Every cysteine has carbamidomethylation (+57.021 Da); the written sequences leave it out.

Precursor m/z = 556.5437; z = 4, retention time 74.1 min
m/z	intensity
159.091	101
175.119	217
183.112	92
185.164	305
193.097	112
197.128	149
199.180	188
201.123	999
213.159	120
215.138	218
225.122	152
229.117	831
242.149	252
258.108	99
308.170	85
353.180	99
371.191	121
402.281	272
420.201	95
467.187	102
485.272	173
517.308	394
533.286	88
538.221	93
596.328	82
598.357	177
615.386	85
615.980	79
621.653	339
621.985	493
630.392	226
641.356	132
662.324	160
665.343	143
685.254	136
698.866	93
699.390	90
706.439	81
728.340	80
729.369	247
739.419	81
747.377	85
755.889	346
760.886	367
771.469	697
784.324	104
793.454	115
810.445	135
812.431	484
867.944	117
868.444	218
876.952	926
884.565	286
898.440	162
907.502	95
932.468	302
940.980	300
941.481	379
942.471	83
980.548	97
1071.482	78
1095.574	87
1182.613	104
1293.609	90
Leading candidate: VELQELNDRFANYIDKVR as its M+1 isotope
How sure: probable
Elemental formula: C98H156N28O31
Theoretical neutral mass: 2221.1491 Da
Bonds covered: 13 of 17
Protein: Vimentin (VIM, P08670)
Protein positions: 105-122
Taxon: Homo sapiens
Precursor neutral mass: 2222.146 Da (M+1 peak)
Order not fixed by the main ion series: V1-E2, R9-A11, K16-V17
Assigned peaks:
ion	m/z
y1	175.119
y3	402.281
y4	517.308
y5	630.392
y6	793.454
y7	907.502
y10^2	641.356
y11^2	698.866
y12^2	755.889
y13^2	812.431
y14^2	876.952
y15^2	940.980
b2	229.117
y12-NH3^2	747.377
y14-H2O^2	867.944
y14-NH3^2	868.444
y15-NH3^2	932.468
a2	201.123
int LQ	242.149
int QE	258.108
int ELQ-H2O	353.180
int ELQ	371.191
y15^2 isotope	941.481

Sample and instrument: Taxon: Homo sapiens. The peptides come from proteins digested with trypsin. Fragmentation: HCD.